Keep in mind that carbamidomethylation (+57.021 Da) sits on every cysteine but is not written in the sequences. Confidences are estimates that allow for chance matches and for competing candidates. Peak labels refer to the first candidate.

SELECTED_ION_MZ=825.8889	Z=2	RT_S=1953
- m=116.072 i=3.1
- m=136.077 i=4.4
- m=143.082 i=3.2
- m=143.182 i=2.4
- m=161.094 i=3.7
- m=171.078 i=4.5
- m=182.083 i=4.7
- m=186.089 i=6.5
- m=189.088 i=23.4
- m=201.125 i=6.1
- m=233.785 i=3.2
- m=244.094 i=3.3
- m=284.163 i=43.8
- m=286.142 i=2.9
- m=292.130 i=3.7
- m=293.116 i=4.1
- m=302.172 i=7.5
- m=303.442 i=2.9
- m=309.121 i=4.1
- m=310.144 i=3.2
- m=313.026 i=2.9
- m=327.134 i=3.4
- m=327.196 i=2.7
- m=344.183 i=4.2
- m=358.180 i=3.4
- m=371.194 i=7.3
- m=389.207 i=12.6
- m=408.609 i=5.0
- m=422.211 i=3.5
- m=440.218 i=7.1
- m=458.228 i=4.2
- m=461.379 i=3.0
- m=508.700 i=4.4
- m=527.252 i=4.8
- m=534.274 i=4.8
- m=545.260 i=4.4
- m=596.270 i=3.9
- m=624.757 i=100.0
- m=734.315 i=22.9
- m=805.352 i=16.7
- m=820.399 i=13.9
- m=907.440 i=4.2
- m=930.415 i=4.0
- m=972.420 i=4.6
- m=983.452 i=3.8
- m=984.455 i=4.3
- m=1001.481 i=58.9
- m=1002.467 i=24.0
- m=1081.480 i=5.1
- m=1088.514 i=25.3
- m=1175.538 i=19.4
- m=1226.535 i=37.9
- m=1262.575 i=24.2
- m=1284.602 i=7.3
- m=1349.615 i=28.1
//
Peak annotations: 182.083 (y1 +Y); 310.144 (y2 +Q); 734.315 (y6); 805.352 (y7 +A); 1001.481 (y9 +PV); 1088.514 (y10 +S); 1175.538 (y11 +S); 1262.575 (y12 +S); 1349.615 (y13 +S); 189.088 (b2 +ST); 302.172 (b3 +L); 389.207 (b4 +S); 1284.602 (b13); 292.130 (y2-H2O); 293.116 (y2-NH3); 983.452 (y9-H2O); 984.455 (y9-NH3); 171.078 (b2-H2O); 284.163 (b3-H2O); 371.194 (b4-H2O); 458.228 (b5-H2O); 545.260 (b6-H2O); 161.094 (a2); 186.089 (GQ internal); 201.125 (LS internal); 534.274 (PVAHE internal); 136.077 (immonium Y)
Possible peptides:
* STLSSSSPVAHETGQY [very high]
Mods: none | Monoisotopic mass: 1649.7533 Da | Share of listed intensity explained: 57% | Cleavages seen: 11 of 15 | Source protein: Leucine-rich repeat-containing protein 36 (LRRC36, Q1X8D7)

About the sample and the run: organism=Homo sapiens. The method of fragmentation was HCD.